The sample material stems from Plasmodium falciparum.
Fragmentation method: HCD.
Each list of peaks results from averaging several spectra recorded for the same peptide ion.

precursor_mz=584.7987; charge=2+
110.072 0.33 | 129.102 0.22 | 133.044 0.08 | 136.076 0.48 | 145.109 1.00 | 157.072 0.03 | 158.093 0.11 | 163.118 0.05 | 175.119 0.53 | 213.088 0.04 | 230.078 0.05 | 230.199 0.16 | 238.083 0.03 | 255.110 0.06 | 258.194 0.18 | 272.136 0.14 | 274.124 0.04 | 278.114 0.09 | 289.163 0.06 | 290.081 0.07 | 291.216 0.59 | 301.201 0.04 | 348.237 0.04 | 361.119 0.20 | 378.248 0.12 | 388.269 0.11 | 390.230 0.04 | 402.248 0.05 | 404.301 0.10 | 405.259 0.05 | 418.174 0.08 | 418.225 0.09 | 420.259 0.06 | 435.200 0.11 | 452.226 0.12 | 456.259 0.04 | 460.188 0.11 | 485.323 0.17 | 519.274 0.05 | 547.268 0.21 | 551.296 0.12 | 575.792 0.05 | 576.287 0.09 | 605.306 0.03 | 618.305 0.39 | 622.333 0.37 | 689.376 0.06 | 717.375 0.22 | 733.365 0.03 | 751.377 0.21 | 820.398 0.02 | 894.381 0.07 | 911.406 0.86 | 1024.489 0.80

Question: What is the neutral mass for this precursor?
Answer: Subtract 1.00728 from the m/z and multiply the result by 2: 1167.583 Da.

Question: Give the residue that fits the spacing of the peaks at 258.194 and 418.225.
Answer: A gap of 160.031 fits cysteine (C) with carbamidomethylation, residue mass 160.031.

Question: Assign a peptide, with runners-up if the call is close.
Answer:
1. (+144.10)-IC(+57.02)EAVYNR: almost certain

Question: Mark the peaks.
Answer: 145.109 tag ion, 911.406 y7, 175.119 y1, 136.076 Imm-Y, 618.305 b4, 622.333 y5, 717.375 b5, 547.268 b3, 751.377 y6, 361.119 int C(+57.02)EA, 258.194 b1, 230.199 a1, 272.136 y2-NH3, 452.226 y3, 551.296 y4, 158.093 y1-NH3, 435.200 y3-NH3, 460.188 int C(+57.02)EAV, 278.114 int YN, 576.287 p-NH3²⁺, 418.225 b2, 133.044 Imm-C(cam), 290.081 int C(+57.02)E, 894.381 y7-NH3, 289.163 y2, 689.376 a5, 519.274 a3, 575.792 p-H2O²⁺, 390.230 a2, 733.365 y6-H2O, 605.306 y5-NH3

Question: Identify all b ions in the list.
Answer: b1, b2, b3, b4 and b5.

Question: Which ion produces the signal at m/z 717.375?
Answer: At m/z 717.375 the ion is b5, which denotes the first 5 residues (ICEAV), charge 1+.